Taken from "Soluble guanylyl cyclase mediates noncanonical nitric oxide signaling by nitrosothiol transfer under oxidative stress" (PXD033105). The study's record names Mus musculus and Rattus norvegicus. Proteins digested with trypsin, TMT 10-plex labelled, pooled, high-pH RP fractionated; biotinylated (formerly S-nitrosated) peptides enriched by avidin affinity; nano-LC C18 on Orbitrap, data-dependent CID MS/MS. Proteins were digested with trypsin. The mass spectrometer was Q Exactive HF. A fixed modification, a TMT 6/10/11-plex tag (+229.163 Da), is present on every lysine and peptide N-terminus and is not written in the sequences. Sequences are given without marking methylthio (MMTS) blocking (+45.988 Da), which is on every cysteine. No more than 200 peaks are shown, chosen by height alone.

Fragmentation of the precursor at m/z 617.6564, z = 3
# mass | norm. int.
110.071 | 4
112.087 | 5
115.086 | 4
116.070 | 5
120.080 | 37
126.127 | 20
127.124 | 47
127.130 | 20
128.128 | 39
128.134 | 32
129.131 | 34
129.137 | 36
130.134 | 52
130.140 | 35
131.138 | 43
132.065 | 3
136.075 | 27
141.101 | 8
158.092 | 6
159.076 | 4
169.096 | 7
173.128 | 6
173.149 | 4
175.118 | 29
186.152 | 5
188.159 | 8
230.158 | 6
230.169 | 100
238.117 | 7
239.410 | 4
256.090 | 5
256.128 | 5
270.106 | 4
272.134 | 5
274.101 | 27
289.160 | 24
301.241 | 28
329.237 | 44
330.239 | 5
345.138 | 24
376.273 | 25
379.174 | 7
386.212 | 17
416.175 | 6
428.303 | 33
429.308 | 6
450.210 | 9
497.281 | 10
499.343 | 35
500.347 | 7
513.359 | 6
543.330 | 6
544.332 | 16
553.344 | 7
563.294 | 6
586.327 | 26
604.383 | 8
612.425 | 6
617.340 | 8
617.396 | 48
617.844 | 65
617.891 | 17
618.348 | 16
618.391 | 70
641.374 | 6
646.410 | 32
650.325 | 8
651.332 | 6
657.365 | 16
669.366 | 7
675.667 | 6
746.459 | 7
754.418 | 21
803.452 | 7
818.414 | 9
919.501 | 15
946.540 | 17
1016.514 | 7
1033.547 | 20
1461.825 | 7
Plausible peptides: {"VVAFTGDNPASLAGM(ox)R": "99%"}
Modifications: oxidation on M15; Formula: C77[13C]4H132N21[15N]O25S; Monoisotopic mass: 1849.9559 Da; Precursor error: -4.6 ppm; Share of listed intensity explained: 64%; Backbone bonds with an ion: 11 of 15; From protein: Xylulose kinase (Xylb, Q3MIF4); Residues: 274-289; Protein's organism: Rattus norvegicus
Annotated peaks: 230.169 is cleaved tag | 130.134 is reporter | 127.124 is reporter | 329.237 is b1 | 131.138 is reporter | 128.128 is reporter | 120.080 is immonium F | 129.137 is reporter | 130.140 is reporter | 499.343 is b3 | 129.131 is reporter | 428.303 is b2 | 128.134 is reporter | 646.410 is b4 | 175.118 is y1 | 301.241 is a1 | 274.101 is internal TGD | 586.327 is y6-CH4SO | 754.418 is y8-CH4SO | 126.127 is reporter | 127.130 is reporter | 1033.547 is b8 | 386.212 is y4-CH4SO | 657.365 is y7-CH4SO | 919.501 is b7 | 450.210 is y4 | 818.414 is y8 | 650.325 is y6 | 379.174 is y3 | 1016.514 is b8-NH3 | 500.347 is b3+i | 238.117 is internal PAS-H2O | 563.294 is y5 | 158.092 is y1-NH3 | 651.332 is y6+i | 429.308 is b2+i | 256.090 is internal TGD-H2O | 112.087 is immonium R-NH3 | 256.128 is internal PAS | 330.239 is b1+i